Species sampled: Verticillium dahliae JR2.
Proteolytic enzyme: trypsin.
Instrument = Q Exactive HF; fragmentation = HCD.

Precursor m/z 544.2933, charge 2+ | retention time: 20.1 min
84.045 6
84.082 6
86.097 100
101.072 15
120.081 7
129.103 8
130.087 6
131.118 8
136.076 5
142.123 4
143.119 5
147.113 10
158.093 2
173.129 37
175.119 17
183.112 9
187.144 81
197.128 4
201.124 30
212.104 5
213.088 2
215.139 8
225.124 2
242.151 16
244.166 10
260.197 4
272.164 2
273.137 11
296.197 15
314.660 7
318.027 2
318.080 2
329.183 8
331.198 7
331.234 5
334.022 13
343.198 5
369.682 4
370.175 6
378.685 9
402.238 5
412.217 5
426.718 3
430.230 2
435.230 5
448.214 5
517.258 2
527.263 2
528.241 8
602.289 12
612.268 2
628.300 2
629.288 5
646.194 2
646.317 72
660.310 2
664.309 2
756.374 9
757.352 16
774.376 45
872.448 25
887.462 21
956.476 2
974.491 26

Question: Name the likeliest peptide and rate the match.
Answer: ISLQTPSGER (prob. 99%)

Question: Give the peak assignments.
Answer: {"84.05": "immonium E-H2O", "86.10": "immonium L/I", "101.07": "immonium Q", "158.09": "y1-NH3", "173.13": "a2", "175.12": "y1", "183.11": "b2-H2O", "201.12": "b2", "242.15": "int(LQ)", "273.14": "y5^2", "296.20": "b3-H2O", "314.66": "y6-H2O^2", "329.18": "int(SLQ)", "343.20": "int(LQT)", "378.69": "y7-H2O^2", "430.23": "int(SLQT)", "435.23": "y8-H2O^2", "448.21": "y4", "527.26": "y5-H2O", "528.24": "y5-NH3", "628.30": "y6-H2O", "629.29": "y6-NH3", "646.32": "y6", "757.35": "y7-NH3", "774.38": "y7", "887.46": "y8", "956.48": "y9-H2O", "974.49": "y9"}